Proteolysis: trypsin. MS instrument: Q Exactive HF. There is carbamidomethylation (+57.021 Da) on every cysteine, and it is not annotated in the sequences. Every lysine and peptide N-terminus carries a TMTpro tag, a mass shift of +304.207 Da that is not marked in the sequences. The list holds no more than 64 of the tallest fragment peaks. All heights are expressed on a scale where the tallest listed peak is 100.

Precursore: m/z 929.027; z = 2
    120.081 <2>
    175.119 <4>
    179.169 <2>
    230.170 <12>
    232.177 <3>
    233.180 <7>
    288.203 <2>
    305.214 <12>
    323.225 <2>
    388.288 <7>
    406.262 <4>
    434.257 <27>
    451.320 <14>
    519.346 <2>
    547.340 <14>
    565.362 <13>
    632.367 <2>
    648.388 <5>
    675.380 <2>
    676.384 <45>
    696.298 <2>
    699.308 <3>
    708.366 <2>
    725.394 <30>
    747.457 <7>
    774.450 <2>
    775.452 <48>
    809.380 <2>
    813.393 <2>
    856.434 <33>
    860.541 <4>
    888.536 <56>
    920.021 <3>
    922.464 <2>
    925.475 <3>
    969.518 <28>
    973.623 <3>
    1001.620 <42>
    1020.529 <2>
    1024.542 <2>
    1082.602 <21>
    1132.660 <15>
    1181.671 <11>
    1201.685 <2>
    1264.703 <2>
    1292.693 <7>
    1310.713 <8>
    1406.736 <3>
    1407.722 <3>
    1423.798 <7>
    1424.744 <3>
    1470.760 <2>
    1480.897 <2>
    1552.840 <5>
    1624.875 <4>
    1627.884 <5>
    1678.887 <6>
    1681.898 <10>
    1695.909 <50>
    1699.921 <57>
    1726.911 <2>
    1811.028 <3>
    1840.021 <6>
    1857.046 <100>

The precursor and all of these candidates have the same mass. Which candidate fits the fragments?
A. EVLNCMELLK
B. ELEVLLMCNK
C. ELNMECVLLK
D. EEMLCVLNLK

B, that is, ELEVLLMCNK.

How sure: 0.99
Peak identities:
451.320,y1+
565.362,y2+
725.394,y3+
856.434,y4+
969.518,y5+
1082.602,y6+
1181.671,y7+
1310.713,y8+
1423.798,y9+
434.257,b1+
547.340,b2+
676.384,b3+
775.452,b4+
888.536,b5+
1001.620,b6+
1132.660,b7+
1292.693,b8+
1406.736,b9+
708.366,y3-NH3+
406.262,a1+
519.346,a2+
648.388,a3+
747.457,a4+
860.541,a5+
973.623,a6+
1264.703,a8+
920.021,p-H2O++
1857.046,p+
305.214,cleaved tag